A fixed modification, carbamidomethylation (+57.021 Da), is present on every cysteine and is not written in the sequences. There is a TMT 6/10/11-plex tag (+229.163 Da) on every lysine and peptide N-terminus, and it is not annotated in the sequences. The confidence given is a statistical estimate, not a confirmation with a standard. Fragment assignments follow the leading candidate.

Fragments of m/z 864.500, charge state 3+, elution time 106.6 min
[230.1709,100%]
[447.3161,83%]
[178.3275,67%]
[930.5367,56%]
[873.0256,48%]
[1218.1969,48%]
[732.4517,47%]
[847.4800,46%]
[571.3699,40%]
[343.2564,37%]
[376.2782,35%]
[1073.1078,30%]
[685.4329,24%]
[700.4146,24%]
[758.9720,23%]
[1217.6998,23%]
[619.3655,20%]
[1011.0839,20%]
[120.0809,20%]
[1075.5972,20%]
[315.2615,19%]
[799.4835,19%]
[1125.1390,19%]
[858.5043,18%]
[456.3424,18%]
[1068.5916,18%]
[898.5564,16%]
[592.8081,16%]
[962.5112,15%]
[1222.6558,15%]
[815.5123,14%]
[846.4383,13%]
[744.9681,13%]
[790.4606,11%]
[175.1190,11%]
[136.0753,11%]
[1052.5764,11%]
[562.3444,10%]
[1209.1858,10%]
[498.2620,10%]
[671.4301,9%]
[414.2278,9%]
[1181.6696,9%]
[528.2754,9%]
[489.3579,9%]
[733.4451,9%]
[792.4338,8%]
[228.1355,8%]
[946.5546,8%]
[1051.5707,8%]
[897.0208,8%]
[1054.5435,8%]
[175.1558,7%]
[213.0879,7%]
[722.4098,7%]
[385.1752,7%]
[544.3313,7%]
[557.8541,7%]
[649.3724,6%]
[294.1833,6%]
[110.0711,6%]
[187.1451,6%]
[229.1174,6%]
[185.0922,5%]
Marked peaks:
y1 376.28
y2 447.32
y3 562.34
y4 619.37
y5 732.45
y6 847.48
y7 962.51
y8 1075.60
y9 1222.66
y10^2 790.46
y12^2 897.02
y13^2 946.55
y14^2 1011.08
y15^2 1068.59
y16^2 1125.14
b1 343.26
b2 456.34
b3 571.37
b4 700.41
b5 799.48
b6 898.56
b8^2 685.43
b9^2 758.97
b10^2 815.51
b11^2 873.03
b12^2 930.54
b15^2 1073.11
y3-H2O 544.33
a1 315.26
prec-H2O^3 858.50
imm F 120.08
cleaved tag 230.17
Candidate sequences:
1. IIDEVVNKFLDDLGN[Deamidated]AK (99%)
Modifications: deamidation on N15; Chemical formula: C109[13C]12H198N23[15N]3O35; Backbone bonds with an ion: 16 of 16; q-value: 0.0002; From protein: BAG family molecular chaperone regulator 2 (BAG2, O95816); Residues: 116-132; Taxon: Homo sapiens; Stretches of unproven order: none

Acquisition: The specimen is from Homo sapiens. Digestion: trypsin. Spectra were acquired by HCD fragmentation; the instrument was Orbitrap Fusion Lumos.